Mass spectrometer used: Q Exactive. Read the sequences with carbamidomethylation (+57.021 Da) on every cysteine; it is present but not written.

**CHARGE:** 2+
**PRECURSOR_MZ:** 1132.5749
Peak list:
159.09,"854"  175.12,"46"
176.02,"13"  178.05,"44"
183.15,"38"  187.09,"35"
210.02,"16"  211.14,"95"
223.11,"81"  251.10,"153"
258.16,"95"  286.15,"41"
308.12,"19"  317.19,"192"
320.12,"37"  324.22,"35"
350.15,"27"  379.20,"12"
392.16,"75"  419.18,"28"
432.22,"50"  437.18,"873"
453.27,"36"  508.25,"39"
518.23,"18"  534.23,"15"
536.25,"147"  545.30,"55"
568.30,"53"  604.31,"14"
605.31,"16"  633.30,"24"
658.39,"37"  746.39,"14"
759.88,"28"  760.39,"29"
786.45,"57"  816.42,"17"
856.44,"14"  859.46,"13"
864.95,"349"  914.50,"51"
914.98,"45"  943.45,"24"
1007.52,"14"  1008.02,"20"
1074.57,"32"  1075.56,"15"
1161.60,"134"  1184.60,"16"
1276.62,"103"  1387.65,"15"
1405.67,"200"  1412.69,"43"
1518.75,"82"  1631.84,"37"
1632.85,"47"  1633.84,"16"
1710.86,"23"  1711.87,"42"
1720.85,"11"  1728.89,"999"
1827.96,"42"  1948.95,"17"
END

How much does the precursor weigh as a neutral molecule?
Evaluating 2 × (m/z − 1.00728) gives 2263.135 Da.

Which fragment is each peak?
159.09 immonium W
175.12 y(1)
183.15 PL-CO internal
211.14 PL internal
223.11 a(2)
251.10 b(2)
258.16 WV-CO internal
286.15 WV internal
317.19 y(3)
324.22 PLI internal
350.15 YW internal
432.22 y(4)
437.18 b(3)
453.27 PLIE internal
508.25 a(4)
536.25 b(4)
545.30 y(5)
568.30 PLIED internal
605.31 a(5)
633.30 b(5)
658.39 y(6)
746.39 b(6)
759.88 y(13)++
760.39 y(13)++ iso1
786.45 y(7)
816.42 y(14)++
856.44 y(15)-NH3++
859.46 b(7)
864.95 y(15)++
1007.52 y(17)++
1008.02 y(17)++ iso1
1074.57 y(9)
1075.56 y(9) iso1
1161.60 y(10)
1276.62 y(11)
1405.67 y(12)
1518.75 y(13)
1631.84 y(14)
1632.85 y(14) iso1
1633.84 y(14) iso2
1711.87 y(15)-NH3
1728.89 y(15)
1827.96 y(16)

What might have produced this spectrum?
* SYWVPLIEDSCKQILDAAR	near certain, 99%

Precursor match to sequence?
The m/z should be 1132.5726 in theory, so the error is +2.0 ppm.

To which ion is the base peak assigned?
m/z 1728.89 is identified as y(15), representing the last 15 residues (PLIEDSCKQILDAAR), charge 1+.